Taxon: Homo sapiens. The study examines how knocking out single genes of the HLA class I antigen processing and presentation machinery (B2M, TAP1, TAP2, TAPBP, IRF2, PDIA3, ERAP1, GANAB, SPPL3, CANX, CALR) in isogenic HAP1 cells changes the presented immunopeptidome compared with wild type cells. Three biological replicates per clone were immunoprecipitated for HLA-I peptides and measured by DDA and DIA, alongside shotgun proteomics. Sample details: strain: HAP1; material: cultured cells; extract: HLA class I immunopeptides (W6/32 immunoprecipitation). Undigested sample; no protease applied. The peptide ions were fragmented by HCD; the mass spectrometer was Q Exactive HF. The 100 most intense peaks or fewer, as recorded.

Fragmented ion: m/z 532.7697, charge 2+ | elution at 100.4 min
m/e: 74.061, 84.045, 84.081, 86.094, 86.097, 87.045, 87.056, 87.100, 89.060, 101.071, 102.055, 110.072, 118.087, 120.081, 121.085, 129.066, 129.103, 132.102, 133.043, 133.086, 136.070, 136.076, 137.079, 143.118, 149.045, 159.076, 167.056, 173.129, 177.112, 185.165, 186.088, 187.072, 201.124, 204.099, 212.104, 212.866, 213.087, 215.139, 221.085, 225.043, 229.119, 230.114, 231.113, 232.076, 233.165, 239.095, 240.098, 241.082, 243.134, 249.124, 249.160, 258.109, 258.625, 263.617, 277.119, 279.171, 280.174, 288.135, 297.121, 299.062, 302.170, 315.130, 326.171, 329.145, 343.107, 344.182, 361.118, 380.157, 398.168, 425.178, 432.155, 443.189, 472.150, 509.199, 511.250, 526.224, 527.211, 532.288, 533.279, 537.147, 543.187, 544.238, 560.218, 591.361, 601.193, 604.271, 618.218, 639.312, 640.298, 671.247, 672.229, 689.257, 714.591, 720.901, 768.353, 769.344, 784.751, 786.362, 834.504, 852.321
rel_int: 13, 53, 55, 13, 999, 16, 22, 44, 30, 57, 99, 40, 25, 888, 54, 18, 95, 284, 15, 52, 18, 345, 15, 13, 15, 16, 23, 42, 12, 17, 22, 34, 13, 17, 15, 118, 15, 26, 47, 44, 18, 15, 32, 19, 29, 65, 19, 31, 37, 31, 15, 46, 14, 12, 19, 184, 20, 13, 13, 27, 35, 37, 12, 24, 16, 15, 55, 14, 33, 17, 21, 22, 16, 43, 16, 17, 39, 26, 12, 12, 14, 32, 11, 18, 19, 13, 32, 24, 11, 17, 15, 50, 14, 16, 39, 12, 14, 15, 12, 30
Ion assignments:
132.102 → y1+ +L
279.171 → y2+ +F
258.109 → b2+ +QE
315.130 → b3+ +G
443.189 → b4+ +Q
544.238 → b5+ +T
786.362 → b7+ +LE
241.082 → b2-NH3+
297.121 → b3-H2O+
425.178 → b4-H2O+
526.224 → b5-H2O+
527.211 → b5-NH3+
639.312 → b6-H2O+
640.298 → b6-NH3+
768.353 → b7-H2O+
769.344 → b7-NH3+
101.071 → a1+
230.114 → a2+
159.076 → internal EG-CO
186.088 → internal GQ
187.072 → internal EG
215.139 → internal TL
243.134 → internal LE
249.124 → internal EF-CO
277.119 → internal EF
326.171 → internal TLE-H2O
344.182 → internal TLE
74.061 → imm T
84.045 → imm E-H2O
86.097 → imm L/I
102.055 → imm E
120.081 → imm F
87.100 → imm L/I isotope
121.085 → imm F isotope
280.174 → y2+ isotope
Ranked matches:
1) QEGQTLEFL 99%
Modified residues: none | Share of listed intensity explained: 62% | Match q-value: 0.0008 | Protein match: Laminin subunit beta-2 (LAMB2, P55268) | Location: 603-611